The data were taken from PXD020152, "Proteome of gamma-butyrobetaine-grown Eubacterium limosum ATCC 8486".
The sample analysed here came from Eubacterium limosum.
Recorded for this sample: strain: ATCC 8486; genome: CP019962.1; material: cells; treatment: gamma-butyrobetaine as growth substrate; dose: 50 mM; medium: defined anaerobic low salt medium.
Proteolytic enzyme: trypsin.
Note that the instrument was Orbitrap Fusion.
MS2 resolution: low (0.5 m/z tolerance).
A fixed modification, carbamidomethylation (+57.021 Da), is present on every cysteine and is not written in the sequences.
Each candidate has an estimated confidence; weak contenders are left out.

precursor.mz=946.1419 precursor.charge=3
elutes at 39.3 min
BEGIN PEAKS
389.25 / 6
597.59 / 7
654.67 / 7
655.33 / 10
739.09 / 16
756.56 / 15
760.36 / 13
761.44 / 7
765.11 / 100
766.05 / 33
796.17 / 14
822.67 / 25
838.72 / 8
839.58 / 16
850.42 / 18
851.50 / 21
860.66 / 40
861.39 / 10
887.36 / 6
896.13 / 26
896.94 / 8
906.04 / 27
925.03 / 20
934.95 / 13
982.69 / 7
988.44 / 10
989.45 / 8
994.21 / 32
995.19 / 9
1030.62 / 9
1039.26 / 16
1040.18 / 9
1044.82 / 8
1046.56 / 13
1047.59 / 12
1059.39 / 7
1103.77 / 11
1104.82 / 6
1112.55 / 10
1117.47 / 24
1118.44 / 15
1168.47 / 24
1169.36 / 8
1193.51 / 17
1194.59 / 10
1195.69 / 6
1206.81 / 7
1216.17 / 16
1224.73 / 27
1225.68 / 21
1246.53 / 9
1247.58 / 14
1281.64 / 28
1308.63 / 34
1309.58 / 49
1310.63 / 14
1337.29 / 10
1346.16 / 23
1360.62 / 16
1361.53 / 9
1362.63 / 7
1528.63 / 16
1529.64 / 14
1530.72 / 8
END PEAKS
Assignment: ALGWHIATPVFDPANEEDIEELLEK [99%]
Calculated mass: 2835.3967 Da
Explained intensity: 61%
Backbone bonds with an ion: 14 of 24
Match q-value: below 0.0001
Source protein: DNA-directed RNA polymerase subunit beta (rpoB, A0AAC9W5P9)
Organism: Eubacterium limosum
Measured neutral mass: 2835.404 Da
Residues whose order the peaks leave open: A1-A7, P9-V10, P13-A14, L23-K25
Interpreted peaks: y13++ = 765.11, b16++ = 860.66, b12 = 1308.63, y17++ = 994.21, b22++ = 1224.73, y15++ = 896.13, y14++ = 822.67, y9 = 1117.47, b21++ = 1168.47, b16-H2O++ = 851.50, b17++ = 925.03, b8 = 850.42, b11 = 1193.51, b19++ = 1039.26, y13 = 1528.63, b14++ = 739.09, y11 = 1360.62, y9 13C = 1118.44, y13 13C = 1529.64, b15++ = 796.17, b10 = 1046.56, y6 = 760.36, b20++ = 1103.77, b12++ = 655.33, b11 13C = 1194.59, y8 = 988.44, y11 13C = 1361.53, y10 = 1246.53, y18++ = 1044.82, y8 13C = 989.45, b18++ = 982.69, y6 13C = 761.44, b11++ = 597.59, y3 = 389.25